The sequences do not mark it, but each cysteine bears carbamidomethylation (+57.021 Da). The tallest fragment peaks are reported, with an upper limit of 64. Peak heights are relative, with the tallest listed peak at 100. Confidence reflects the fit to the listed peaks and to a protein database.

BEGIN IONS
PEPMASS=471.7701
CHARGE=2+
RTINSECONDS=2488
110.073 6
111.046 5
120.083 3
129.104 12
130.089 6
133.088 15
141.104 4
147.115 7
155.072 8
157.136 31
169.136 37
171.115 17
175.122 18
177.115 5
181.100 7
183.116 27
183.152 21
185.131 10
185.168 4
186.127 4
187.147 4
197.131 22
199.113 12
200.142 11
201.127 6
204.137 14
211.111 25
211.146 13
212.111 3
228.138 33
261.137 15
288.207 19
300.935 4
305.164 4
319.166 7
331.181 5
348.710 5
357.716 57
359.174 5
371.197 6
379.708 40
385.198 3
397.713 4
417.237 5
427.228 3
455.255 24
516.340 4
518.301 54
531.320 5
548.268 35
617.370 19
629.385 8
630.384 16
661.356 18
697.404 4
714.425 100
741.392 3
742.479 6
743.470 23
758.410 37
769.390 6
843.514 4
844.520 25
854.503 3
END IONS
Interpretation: ALPLMQNR [95%]
Molecular formula: C40H71N13O11S; Matched intensity: 21%; Backbone bonds with an ion: 4 of 7; Order not fixed by the main ion series: A1-L2, M5-N7
Annotated peaks: 175.122 y1, 548.268 y4, 661.356 y5, 331.181 y5^2+, 758.410 y6, 379.708 y6^2+, 185.131 b2, 371.197 y6-17^2+, 157.136 a2

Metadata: Sample conditions: material: bacterial cells; medium: meat simulation medium; time: exponential growth phase. Proteins were cut into peptides with trypsin. Acquisition: HCD on Q Exactive HF-X.